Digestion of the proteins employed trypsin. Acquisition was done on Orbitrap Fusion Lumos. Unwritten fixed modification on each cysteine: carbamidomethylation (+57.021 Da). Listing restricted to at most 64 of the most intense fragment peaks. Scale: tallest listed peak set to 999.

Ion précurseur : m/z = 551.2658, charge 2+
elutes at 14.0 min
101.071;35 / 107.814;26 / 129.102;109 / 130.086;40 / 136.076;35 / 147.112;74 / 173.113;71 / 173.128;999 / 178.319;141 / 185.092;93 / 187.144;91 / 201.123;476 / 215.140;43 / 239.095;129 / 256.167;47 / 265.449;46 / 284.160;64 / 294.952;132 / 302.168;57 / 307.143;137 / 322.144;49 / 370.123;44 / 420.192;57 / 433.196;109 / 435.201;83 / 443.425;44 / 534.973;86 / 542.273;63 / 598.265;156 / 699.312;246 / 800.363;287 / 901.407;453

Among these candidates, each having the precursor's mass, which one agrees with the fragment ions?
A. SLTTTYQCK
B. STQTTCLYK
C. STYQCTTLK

Best fit: A

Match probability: 99%
Fragment assignments:
173.128 a2
201.123 b2
901.407 y7
800.363 y6
699.312 y5
598.265 y4
307.143 y2
129.102 y1-H2O
187.144 internal LT-CO
435.201 y3
147.112 y1
284.160 b3-H2O
302.168 b3
215.140 internal LT
130.086 y1-NH3
101.071 immonium Q
136.076 immonium Y